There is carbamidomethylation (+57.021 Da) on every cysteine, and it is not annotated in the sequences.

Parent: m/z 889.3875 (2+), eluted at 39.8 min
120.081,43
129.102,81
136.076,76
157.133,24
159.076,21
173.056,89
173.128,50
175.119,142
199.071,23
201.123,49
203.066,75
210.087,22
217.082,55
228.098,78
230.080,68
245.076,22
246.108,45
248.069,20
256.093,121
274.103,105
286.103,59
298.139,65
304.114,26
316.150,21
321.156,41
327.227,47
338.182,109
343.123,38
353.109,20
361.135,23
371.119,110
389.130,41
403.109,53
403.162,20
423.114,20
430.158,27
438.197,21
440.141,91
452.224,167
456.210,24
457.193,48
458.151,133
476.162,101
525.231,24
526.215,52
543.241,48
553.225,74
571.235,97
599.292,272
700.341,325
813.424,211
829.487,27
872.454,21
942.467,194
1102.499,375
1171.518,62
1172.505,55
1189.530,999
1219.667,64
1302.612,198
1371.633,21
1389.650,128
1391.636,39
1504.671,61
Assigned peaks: 175.119 = y1 +R; 338.182 = y2 +Y; 452.224 = y3 +N; 599.292 = y4 +F; 700.341 = y5 +T; 813.424 = y6 +L; 942.467 = y7 +E; 1102.499 = y8 +C; 1189.530 = y9 +S; 1302.612 = y10 +L; 1389.650 = y11 +S; 1504.671 = y12 +D; 173.056 = b2 +DG; 274.103 = b3 +T; 389.130 = b4 +D; 476.162 = b5 +S; 321.156 = y2-NH3; 543.241 = y8-NH3^2; 1171.518 = y9-H2O; 1172.505 = y9-NH3; 1371.633 = y11-H2O; 256.093 = b3-H2O; 371.119 = b4-H2O; 458.151 = b5-H2O; 571.235 = b6-H2O; 246.108 = a3; 361.135 = a4; 159.076 = int GT; 173.128 = int SL-CO; 199.071 = int TD-H2O; 201.123 = int SL; 203.066 = int DS; 217.082 = int TD; 248.069 = int SC; 286.103 = int TDS-H2O; 298.139 = int DSL-H2O; 304.114 = int TDS; 316.150 = int DSL; 403.162 = int CEL; 120.081 = F immonium; 136.076 = Y immonium
Putative peptide: DGTDSLSCELTFNYR
P(correct): 99%
PTMs: only the fixed ones
Mass error: -1.1 ppm
Intensity explained: 83%
Cleavages seen: 13 of 14
Taxon: Mus musculus
Neutral mass: 1776.760 Da
Order not fixed by the main ion series: D1-G2

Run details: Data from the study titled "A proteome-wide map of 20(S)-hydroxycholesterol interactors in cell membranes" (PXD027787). Origin (species): Mus musculus. Proteins were proteolysed with trypsin. Method used for fragmentation: HCD.